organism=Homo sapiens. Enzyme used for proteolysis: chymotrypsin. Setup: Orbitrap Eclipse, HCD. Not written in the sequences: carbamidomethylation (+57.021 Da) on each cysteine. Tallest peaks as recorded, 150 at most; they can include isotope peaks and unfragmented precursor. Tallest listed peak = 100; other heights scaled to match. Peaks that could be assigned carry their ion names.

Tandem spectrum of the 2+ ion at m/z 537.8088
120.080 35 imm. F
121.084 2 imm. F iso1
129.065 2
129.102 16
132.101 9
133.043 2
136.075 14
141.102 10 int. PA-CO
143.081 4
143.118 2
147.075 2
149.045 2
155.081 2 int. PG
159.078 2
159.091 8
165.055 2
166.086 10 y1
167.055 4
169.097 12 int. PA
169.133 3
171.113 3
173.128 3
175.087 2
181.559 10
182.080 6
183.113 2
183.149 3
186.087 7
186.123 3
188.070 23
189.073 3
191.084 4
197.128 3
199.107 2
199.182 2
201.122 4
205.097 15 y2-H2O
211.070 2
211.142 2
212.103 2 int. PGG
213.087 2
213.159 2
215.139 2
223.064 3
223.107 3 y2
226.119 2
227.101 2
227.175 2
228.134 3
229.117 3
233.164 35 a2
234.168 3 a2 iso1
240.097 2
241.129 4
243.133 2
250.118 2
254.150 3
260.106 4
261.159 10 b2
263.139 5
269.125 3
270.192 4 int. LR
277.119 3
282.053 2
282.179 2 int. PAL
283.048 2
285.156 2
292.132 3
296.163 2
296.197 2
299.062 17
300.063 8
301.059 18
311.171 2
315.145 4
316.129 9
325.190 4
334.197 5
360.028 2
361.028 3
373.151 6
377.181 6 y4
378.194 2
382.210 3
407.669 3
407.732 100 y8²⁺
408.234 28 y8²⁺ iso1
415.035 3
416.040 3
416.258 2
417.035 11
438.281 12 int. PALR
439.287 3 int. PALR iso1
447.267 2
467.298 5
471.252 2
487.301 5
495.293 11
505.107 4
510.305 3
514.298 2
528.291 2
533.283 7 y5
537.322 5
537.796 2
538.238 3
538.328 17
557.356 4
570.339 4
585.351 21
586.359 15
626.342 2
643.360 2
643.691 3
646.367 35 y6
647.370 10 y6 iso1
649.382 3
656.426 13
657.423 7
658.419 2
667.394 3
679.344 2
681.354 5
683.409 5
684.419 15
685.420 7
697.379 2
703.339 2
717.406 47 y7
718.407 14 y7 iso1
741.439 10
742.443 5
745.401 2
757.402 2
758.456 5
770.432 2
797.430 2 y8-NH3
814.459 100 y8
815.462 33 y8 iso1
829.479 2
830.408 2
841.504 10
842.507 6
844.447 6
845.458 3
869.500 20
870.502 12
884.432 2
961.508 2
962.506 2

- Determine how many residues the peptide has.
  10 residues long.

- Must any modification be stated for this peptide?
  No, none.

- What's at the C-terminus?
  Phenylalanine (F).

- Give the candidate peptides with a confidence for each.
  LFPALRPGGF
Conf.: 0.99

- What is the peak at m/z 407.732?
  The peak at m/z 407.732 is the ion y8²⁺, which here means the last 8 residues (PALRPGGF), charge 2+.

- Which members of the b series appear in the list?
  b2.

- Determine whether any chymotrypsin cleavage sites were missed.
  Missed cleavage count: 2; located after L1 and L5.